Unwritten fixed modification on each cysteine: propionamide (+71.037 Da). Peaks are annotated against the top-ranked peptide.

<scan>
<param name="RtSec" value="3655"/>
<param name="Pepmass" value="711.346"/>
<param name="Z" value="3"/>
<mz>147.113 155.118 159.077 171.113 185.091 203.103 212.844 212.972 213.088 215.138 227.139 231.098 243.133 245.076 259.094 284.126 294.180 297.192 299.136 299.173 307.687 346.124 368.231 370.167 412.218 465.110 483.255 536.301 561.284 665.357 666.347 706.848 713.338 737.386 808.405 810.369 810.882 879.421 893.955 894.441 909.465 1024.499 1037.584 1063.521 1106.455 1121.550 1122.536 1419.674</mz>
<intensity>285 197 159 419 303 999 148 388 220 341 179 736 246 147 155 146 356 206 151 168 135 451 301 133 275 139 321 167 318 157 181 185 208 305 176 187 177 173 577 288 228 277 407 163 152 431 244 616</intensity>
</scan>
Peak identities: 203.103 is a2 | 231.098 is b2 | 1419.674 is y12 | 893.955 is y16++ | 346.124 is b3 | 1121.550 is y9 | 294.180 is y2 | 215.138 is internal LE-CO | 561.284 is y9++ | 185.091 is internal SP | 147.113 is y1 | 1024.499 is y8 | 412.218 is internal DPAK | 243.133 is internal LE | 909.465 is y7 | 213.088 is b2-H2O | 713.338 is b7 | 297.192 is internal PAK | 536.301 is y4 | 665.357 is y5 | 299.136 is internal PNS | 245.076 is internal Q[+0.9840]D | 284.126 is internal DPA
Top candidate: TQ[+0.9840]DPAKAPNSPDMLEIEFK (0.98)
PTMs: deamidation on Q2
Intensity explained: 59%
Bond coverage: 10 of 18
From protein: Argininosuccinate synthase (ASS1, P14568)
Protein's organism: Bos taurus

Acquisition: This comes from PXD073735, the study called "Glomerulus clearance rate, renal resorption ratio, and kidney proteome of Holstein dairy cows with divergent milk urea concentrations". The sample analysed here came from Bos taurus. Sample details: strain: German Holstein; material: kidney cortex and medulla; medium: total mixed ration, 15% crude protein. Proteins were cut into peptides with trypsin. Run on Q Exactive HF.